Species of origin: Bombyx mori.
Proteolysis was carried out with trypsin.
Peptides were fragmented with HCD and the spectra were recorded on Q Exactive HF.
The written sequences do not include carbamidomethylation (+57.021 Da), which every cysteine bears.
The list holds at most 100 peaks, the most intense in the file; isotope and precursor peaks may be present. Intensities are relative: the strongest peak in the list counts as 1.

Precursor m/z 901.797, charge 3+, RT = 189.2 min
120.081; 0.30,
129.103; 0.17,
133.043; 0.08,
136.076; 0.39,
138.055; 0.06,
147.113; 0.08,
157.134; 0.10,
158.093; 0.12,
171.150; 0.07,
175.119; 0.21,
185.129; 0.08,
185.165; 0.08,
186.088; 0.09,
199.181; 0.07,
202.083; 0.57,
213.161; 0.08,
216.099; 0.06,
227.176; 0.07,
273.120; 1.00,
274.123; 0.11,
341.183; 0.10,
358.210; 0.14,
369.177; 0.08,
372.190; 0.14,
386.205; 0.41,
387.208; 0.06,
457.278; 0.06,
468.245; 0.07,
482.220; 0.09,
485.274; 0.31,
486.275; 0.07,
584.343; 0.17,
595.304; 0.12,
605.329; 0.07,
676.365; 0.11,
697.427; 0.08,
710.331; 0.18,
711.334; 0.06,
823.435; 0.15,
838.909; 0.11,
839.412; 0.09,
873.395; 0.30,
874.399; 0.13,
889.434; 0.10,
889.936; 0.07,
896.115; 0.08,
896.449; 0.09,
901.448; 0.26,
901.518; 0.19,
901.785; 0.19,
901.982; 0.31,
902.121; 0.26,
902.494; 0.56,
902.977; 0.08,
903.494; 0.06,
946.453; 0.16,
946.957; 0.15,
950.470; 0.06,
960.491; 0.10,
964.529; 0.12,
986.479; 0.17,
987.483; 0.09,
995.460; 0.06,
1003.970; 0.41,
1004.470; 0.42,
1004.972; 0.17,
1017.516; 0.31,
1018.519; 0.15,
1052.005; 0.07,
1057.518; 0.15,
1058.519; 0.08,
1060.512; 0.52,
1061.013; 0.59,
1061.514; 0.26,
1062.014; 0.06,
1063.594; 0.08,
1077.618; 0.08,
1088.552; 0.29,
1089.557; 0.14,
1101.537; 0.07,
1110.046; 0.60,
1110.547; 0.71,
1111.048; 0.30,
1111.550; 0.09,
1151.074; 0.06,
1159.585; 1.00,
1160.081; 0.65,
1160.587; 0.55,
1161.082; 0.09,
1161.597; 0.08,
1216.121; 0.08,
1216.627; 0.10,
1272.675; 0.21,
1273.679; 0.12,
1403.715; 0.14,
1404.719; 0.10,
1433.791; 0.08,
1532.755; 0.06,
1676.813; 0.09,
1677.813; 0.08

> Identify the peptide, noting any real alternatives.
SNAIVVLDNTGSEMIAAGHFASETIR
Est. probability: 99%

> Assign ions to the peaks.
273.120 b3 | 1159.585 y11 | 1110.547 y21(2+) 13C | 1110.046 y21(2+) | 1061.013 y20(2+) 13C | 202.083 b2 | 1160.587 y11 13C | 1060.512 y20(2+) | 1004.470 y19(2+) 13C | 386.205 b4 | 1003.970 y19(2+) | 1017.516 y9 | 485.274 b5 | 1111.048 y21(2+) 13C2 | 120.081 immonium F | 1088.552 y10 | 902.121 p(3+) 13C | 1061.514 y20(2+) 13C2 | 1272.675 y12 | 175.119 y1 | 901.785 p(3+) | 1004.972 y19(2+) 13C2 | 584.343 b6 | 946.453 y18(2+) | 823.435 y7 | 1018.519 y9 13C | 946.957 y18(2+) 13C | 1089.557 y10 13C | 358.210 a4 | 1403.715 y13 | 1273.679 y12 13C | 158.093 y1-17 | 274.123 b3 13C | 676.365 y6 | 838.909 y16(2+) | 1216.627 y23(2+) 13C | 1404.719 y13 13C | 889.434 y17(2+) | 960.491 y8 | 157.134 int. AI-28 | 186.088 int. NA | 839.412 y16(2+) 13C | 1111.550 y21(2+) 13C3 | 1676.813 y16 | 896.449 p-17(3+) 13C | 185.129 int. AI | 1161.597 y11 13C2 | 185.165 int. IV-28 | 896.115 p-17(3+) | 213.161 int. IV | 1677.813 y16 13C | 369.177 b4-17 | 697.427 b7 | 1216.121 y23(2+) | 1052.005 y20-17(2+) | 1101.537 y21-17(2+) | 468.245 b5-17 | 889.936 y17(2+) 13C | 605.329 y5 | 486.275 b5 13C | 457.278 a5 | 387.208 int. MIAA | 995.460 y19-17(2+) | 216.099 int. NT | 1532.755 y14 | 1062.014 y20(2+) 13C3 | 1151.074 y22-17(2+)

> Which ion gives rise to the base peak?
Identity of m/z 273.120: b3 - the first 3 residues (SNA), charge 1+.

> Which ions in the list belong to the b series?
b2, b3, b4, b5, b6 and b7.